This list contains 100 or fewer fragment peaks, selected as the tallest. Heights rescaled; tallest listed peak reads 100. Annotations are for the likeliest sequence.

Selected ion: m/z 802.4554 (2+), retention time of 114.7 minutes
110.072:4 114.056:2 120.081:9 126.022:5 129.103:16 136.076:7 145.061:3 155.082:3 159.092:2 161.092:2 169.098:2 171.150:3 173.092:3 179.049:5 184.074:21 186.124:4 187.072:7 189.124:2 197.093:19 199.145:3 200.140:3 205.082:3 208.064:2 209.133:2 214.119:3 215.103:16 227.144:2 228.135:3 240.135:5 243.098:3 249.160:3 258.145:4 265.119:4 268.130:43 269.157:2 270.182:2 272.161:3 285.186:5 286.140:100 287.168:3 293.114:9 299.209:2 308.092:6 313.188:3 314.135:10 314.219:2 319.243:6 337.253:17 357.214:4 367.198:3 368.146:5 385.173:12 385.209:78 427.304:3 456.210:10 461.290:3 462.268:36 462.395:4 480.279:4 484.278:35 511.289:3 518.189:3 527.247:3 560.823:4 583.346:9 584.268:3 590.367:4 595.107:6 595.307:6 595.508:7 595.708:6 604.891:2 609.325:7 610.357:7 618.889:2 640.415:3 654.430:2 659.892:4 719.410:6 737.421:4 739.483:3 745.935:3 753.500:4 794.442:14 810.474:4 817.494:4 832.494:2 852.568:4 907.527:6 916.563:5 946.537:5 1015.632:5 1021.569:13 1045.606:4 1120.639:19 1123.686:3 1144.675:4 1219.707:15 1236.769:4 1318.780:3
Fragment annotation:
205.082 → y2
368.146 → y3
609.325 → y5
737.421 → y6
794.442 → y7
907.527 → y8
1021.569 → y9
511.289 → y9++
1120.639 → y10
560.823 → y10++
1219.707 → y11
610.357 → y11++
1318.780 → y12
659.892 → y12++
745.935 → y14++
114.056 → b1
215.103 → b2
286.140 → b3
385.209 → b4
484.278 → b5
583.346 → b6
810.474 → b8
1123.686 → b11
1236.769 → b12
618.889 → b12++
187.072 → y2-H2O
719.410 → y6-H2O
197.093 → b2-H2O
268.130 → b3-H2O
367.198 → b4-H2O
258.145 → a3
357.214 → a4
155.082 → int. TA-H2O
171.150 → int. VV-CO
173.092 → int. TA
186.124 → int. GK
199.145 → int. VV
200.140 → int. NI-CO
214.119 → int. VN
228.135 → int. NI
265.119 → int. YE-CO
270.182 → int. AVV
272.161 → int. TAV
293.114 → int. YE
299.209 → int. IGK
313.188 → int. VVN
314.219 → int. GKK
427.304 → int. IGKK
136.076 → Imm-Y
Suggested sequence: [+42.0106]-ATAVVVNIGKKLYEG (99%)
Modified residues: acetylation on the N-terminus | Molecular formula: C73H122N18O22 | Monoisotopic mass: 1602.8981 Da | Precursor error: -1.2 ppm | Cleavages seen: 13 of 14 | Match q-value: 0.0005 | From protein: Bifunctional phosphoribosylaminoimidazole carboxylase/phosphoribosylaminoimidazole succinocarboxamide synthetase (Paics, Q9DCL9) | Species: Mus musculus | Stretches of unproven order: E14-G15

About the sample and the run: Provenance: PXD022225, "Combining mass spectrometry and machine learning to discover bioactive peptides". Sampled organism(s): Mus musculus. Sample details: material: liver; strain: C57BL/KS; genotype: Lepr db/+; health: lean control; time: age 15 weeks. The peptides under study were measured in the absence of a protease digestion step. Ion dissociation was performed by HCD.